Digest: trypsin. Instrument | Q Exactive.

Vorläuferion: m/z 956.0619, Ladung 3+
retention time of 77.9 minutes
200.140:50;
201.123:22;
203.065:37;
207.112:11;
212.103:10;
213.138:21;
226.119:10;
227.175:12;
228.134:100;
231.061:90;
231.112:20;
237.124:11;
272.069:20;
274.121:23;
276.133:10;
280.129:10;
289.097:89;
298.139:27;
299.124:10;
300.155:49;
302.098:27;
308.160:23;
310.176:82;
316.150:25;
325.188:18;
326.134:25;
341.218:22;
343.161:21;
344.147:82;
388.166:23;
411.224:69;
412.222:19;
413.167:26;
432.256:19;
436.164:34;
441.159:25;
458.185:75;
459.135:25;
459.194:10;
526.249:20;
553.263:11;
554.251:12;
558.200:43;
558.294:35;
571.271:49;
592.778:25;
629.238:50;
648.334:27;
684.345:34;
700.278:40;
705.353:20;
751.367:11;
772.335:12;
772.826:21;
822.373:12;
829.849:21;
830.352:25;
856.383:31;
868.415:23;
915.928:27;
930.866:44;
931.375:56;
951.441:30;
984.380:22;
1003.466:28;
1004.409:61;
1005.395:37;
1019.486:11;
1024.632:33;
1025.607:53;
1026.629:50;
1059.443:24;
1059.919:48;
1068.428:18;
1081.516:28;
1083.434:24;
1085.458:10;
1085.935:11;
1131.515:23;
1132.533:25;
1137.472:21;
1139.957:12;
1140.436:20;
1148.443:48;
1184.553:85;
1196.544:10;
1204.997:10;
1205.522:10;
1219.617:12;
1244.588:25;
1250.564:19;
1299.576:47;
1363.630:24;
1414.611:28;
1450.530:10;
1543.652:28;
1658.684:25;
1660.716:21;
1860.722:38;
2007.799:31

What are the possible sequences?
  DDLNLC[Carbamidomethyl]QFSDDEDDC[Carbamidomethyl]RYFFTYK (confidence 99%)

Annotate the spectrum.
LN internal 228.134, b2 231.061, C[Carbamidomethyl]Q internal 289.097, y8 1184.553, b3 344.147, y2 310.176, b4 458.185, y3 411.224, y15++ 1004.409, y14++ 13C 931.375, LN-CO internal 200.140, b5 571.271, y17++ 1148.443, y16-NH3++ 1059.919, y9 1299.576, y14++ 930.866, y14 1860.722, a2 203.065, y4 558.294, C[Carbamidomethyl]QF internal 436.164, y15 2007.799, y10 1414.611, y11 1543.652, y12 1658.684, y8++ 592.778, b4-NH3 441.159, b3-H2O 326.134, y12++ 13C 830.352, a3 316.150, y16-H2O++ 1059.443, y6 868.415, NLC[Carbamidomethyl] internal 388.166, LC[Carbamidomethyl] internal 274.121, LNL internal 341.218, DLN internal 343.161, y12++ 829.849, y5 705.353, y16++ 1068.428, y11++ 772.335, y17-NH3++ 1139.957, b5-NH3 554.251, b5-H2O 553.263, QF internal 276.133, y18++ 1204.997

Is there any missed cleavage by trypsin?
Cleavage was missed after R16, for a total of 1.

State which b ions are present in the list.
b2, b3, b4 and b5.

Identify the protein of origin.
Integrin beta (DPMN_036861, A0A9D4MDC5), residues 556 to 577.